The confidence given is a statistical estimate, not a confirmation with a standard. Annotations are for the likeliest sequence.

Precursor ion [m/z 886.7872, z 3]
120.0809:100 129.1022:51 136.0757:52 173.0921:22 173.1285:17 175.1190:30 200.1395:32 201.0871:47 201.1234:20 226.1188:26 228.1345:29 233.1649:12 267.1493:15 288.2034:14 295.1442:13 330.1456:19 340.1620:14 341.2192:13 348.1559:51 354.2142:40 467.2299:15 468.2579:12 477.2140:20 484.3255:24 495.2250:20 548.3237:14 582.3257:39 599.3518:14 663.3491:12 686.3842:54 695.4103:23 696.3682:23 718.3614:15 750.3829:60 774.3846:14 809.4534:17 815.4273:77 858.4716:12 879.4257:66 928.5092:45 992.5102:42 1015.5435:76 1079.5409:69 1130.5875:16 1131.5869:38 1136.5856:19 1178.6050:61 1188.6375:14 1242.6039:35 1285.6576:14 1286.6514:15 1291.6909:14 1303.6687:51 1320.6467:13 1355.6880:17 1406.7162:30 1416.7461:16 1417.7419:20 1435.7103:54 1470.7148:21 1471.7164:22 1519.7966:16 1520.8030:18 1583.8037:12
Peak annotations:
175.1190: y1
288.2034: y2
548.3237: y4
663.3491: y5
750.3829: y6
879.4257: y7
992.5102: y8
1079.5409: y9
1242.6039: y10
1355.6880: y11
1470.7148: y12
1583.8037: y13
201.0871: b2
348.1559: b3
495.2250: b4
1188.6375: b10
1303.6687: b11
1416.7461: b12
484.3255: y4-CH4SO
599.3518: y5-CH4SO
686.3842: y6-CH4SO
815.4273: y7-CH4SO
928.5092: y8-CH4SO
1015.5435: y9-CH4SO
1178.6050: y10-CH4SO
1291.6909: y11-CH4SO
1406.7162: y12-CH4SO
1519.7966: y13-CH4SO
330.1456: b3-H2O
477.2140: b4-H2O
1285.6576: b11-H2O
1286.6514: b11-NH3
173.0921: a2
467.2299: a4
173.1285: internal-SL-CO
200.1395: internal-IN-CO
201.1234: internal-SL
226.1188: internal-PQ
228.1345: internal-IN
267.1493: internal-FF-CO
295.1442: internal-FF
340.1620: internal-NPQ
354.2142: internal-PQK
468.2579: internal-NPQK
582.3257: internal-PQKID
695.4103: internal-PQKIDI
120.0809: imm F
136.0757: imm Y
1417.7419: b12 M+1
1471.7164: y12 M+1
1520.8030: y13-CH4SO M+1
Candidate: EAFFINPQKIDIYSLESDM[+15.9949]ILR
Conf.: very strong, 99%
Modified residues: oxidation on M19
Chemical formula: C121H188N28O37S
Calculated mass: 2657.3411 Da
Error: -0.5 ppm
Intensity explained: 84%

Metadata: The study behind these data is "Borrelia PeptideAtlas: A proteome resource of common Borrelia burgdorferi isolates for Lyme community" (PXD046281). Organism(s): Borreliella burgdorferi. Conditions of this sample: run type: fraction series; strain: B31-5A4; extract: total proteome, high pH reversed-phase fractionation; fraction: fraction 7.